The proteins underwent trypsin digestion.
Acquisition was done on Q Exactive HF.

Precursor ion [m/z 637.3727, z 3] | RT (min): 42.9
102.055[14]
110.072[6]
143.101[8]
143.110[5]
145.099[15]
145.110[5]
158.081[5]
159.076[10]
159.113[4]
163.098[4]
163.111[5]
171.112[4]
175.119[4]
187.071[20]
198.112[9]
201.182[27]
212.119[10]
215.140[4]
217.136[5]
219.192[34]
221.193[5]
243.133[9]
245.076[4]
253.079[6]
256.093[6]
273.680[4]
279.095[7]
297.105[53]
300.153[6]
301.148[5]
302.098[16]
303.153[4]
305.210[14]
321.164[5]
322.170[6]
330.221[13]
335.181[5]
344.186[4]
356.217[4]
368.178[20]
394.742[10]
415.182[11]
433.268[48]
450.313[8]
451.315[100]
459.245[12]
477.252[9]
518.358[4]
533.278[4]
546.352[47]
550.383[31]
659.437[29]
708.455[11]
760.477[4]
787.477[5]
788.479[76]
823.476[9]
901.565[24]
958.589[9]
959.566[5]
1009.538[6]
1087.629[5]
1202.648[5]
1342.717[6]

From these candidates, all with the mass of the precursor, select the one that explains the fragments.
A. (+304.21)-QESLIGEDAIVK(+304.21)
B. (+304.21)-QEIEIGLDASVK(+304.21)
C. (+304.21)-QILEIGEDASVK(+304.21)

Option C: (+304.21)-QILEIGEDASVK(+304.21). Matches (b and y ions) = 3 for A, 7 for B and 13 for C.

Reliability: high
Peak annotations: 451.32 -> y_1+; 788.48 -> b_4+; 433.27 -> b_1+; 546.35 -> b_2+; 550.38 -> y_2+; 659.44 -> b_3+; 901.57 -> b_5+; 187.07 -> internal GE; 302.10 -> internal GED; 305.21 -> tag ion; 102.06 -> E immonium; 415.18 -> internal IGED; 708.46 -> y_4+; 159.08 -> internal AS; 823.48 -> y_5+; 958.59 -> b_6+; 243.13 -> internal LE; 1009.54 -> y_7+; 1342.72 -> b_10-H2O+; 300.15 -> internal EIG; 1202.65 -> b_8+; 1087.63 -> b_7+; 215.14 -> internal LE-CO; 171.11 -> internal IG; 760.48 -> a_4+; 245.08 -> internal ED; 518.36 -> a_2+; 356.22 -> internal ILE